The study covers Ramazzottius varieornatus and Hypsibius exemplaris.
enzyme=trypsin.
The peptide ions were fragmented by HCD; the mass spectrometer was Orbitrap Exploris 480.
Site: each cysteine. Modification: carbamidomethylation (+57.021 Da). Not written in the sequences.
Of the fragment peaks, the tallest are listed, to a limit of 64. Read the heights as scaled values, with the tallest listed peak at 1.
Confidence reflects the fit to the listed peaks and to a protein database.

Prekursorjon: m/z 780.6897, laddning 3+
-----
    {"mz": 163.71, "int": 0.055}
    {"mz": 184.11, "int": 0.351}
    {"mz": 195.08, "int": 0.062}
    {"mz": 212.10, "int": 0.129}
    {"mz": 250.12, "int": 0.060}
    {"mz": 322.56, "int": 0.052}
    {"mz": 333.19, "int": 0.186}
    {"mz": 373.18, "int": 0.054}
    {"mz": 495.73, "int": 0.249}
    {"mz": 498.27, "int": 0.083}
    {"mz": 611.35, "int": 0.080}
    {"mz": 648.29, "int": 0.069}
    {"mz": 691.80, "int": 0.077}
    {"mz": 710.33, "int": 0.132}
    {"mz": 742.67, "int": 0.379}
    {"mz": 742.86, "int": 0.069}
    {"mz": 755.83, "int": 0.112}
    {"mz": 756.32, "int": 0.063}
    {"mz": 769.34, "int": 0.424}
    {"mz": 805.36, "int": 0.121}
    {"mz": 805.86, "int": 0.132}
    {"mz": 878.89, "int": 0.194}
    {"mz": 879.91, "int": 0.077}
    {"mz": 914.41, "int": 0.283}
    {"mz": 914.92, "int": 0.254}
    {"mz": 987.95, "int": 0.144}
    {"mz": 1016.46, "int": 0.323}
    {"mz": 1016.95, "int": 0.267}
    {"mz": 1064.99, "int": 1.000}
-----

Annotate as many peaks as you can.
333.19 is y3+; 648.29 is y6+; 495.73 is y9++; 755.83 is y13++; 805.36 is y14++; 878.89 is y15++; 914.41 is y16++; 987.95 is y17++; 1016.46 is y18++; 1064.99 is y19++; 710.33 is y19+++; 742.67 is y20+++; 212.10 is b2+; 195.08 is b2-NH3+; 184.11 is a2+; 805.86 is y14++ 13C

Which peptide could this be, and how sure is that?
NPPGFAFVEFEDARDAEDASR
Certainty: 0.99
Other possibilities: -